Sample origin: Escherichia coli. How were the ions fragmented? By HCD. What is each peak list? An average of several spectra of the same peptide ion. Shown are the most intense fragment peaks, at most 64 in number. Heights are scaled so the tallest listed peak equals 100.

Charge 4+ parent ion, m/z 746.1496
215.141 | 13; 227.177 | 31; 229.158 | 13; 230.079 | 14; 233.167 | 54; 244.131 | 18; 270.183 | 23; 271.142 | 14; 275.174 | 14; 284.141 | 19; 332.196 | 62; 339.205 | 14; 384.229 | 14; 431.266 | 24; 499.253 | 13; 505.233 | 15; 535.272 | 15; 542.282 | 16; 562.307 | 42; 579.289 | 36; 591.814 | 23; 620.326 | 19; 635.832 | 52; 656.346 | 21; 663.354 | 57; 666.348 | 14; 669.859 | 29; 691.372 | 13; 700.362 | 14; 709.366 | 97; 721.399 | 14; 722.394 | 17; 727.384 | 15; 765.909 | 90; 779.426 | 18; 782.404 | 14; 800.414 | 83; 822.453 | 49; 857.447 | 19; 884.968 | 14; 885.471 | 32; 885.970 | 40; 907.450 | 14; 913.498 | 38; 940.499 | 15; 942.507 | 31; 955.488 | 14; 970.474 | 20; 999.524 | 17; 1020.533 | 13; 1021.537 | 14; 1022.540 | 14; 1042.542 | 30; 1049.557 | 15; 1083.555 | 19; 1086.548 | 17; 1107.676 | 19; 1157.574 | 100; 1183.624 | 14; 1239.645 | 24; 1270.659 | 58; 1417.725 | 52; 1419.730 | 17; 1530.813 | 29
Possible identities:
1. GVLNDLAKQEGNVILFIDELHTMVGAGK - 99%
Mods: none | Elemental formula: C132H217N35O41S | Share of listed intensity explained: 66% | Source protein: Chaperone protein ClpB (clpB, P63284)
Ions assigned:
- IL internal, 227.177
- ND internal, 230.079
- b3, 270.183
- GNV internal, 271.142
- y3, 275.174
- y4, 332.196
- b4, 384.229
- y5, 431.266
- b5, 499.253
- FIDE internal, 505.233
- y6, 562.307
- y11(2+), 579.289
- b12(2+), 620.326
- y12(2+), 635.832
- y7, 663.354
- b7-NH3, 666.348
- b13(2+), 669.859
- y13-H2O(2+), 700.362
- y13(2+), 709.366
- y14(2+), 765.909
- y8-H2O, 782.404
- y8, 800.414
- y15(2+), 822.453
- y9, 913.498
- y26(3+), 942.507
- y10, 1042.542
- y11, 1157.574
- b12, 1239.645
- y12, 1270.659
- y13, 1417.725
- y14, 1530.813